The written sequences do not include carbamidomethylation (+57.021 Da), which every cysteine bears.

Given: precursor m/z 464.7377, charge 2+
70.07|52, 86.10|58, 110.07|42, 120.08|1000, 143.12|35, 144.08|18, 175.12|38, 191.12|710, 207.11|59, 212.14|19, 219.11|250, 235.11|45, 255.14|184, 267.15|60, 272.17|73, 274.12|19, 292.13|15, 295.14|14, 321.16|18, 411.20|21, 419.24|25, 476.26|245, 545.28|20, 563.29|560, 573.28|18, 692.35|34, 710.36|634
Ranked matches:
1. AFFSGFPR 99%
Precursor mass error: +0.6 ppm | Backbone bonds with an ion: 6 of 7 | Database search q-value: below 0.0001 | Protein match: Citrate synthase (RAM_43260, A0A9R0P6E0) | Residues: 129-136 | Organism: Amycolatopsis mediterranei
Peak identities:
70.07|52 imm(P), 86.10|58 ?, 110.07|42 ?, 120.08|1000 imm(F), 143.12|35 ?, 144.08|18 ?, 175.12|38 y1, 191.12|710 a2, 207.11|59 FS-CO internal, 212.14|19 ?, 219.11|250 b2, 235.11|45 FS internal, 255.14|184 y2-NH3, 267.15|60 FF-CO internal, 272.17|73 y2, 274.12|19 FSG-H2O internal, 292.13|15 FSG internal, 295.14|14 FF internal, 321.16|18 ?, 411.20|21 ?, 419.24|25 y3, 476.26|245 y4, 545.28|20 y5-H2O, 563.29|560 y5, 573.28|18 ?, 692.35|34 y6-H2O, 710.36|634 y6

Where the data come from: Source species: Amycolatopsis mediterranei S699. Cells lysed in SDS/DTT buffer with heat-freeze cycles and bead beating, acetone/TCA precipitation, trypsin digestion (in-solution or in-gel), nanoLC C18 reversed-phase with data-dependent MS/MS on an Orbitrap. The sample: material: cells. Proteolytic enzyme: trypsin. Spectra were acquired on Q Exactive.